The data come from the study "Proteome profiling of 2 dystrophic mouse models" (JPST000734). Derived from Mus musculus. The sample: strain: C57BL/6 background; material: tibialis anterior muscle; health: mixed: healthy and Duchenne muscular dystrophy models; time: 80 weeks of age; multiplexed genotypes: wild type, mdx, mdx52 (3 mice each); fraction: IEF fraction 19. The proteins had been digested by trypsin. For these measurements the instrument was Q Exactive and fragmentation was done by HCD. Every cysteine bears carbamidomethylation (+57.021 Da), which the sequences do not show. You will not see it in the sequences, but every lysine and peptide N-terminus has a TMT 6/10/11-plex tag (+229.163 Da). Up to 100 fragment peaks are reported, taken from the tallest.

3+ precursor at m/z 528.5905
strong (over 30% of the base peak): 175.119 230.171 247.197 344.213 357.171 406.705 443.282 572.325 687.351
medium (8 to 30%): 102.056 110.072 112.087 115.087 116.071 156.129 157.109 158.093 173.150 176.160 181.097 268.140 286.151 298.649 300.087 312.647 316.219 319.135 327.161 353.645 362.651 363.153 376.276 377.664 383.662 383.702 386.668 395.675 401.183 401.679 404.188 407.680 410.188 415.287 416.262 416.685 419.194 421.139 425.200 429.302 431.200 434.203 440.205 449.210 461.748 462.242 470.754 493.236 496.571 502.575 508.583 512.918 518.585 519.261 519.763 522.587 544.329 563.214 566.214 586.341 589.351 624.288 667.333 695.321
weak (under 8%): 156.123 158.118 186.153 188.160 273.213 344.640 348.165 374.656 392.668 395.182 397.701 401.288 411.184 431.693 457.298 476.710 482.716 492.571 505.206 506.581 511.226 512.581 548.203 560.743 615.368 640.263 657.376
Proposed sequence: NVEDLSGGELQR with a calcium ion in place of two protons (+37.947 Da); the site is not settled
Conf.: 0.90
Organism: Mus musculus
Peak labels:
m/z 102.06: Imm-E
m/z 112.09: Imm-R-NH3
m/z 157.11: y1-H2O
m/z 158.09: y1-NH3
m/z 175.12: y1
m/z 230.17: cleaved tag
m/z 286.15: y2-NH3
m/z 316.22: a1
m/z 344.21: b1
m/z 383.66: y7-H2O++
m/z 392.67: y7++
m/z 415.29: a2
m/z 416.26: y3
m/z 440.21: y8-H2O++
m/z 443.28: b2
m/z 449.21: y8++
m/z 522.59: precursor-H2O+++
m/z 544.33: a3
m/z 572.33: b3
m/z 687.35: b4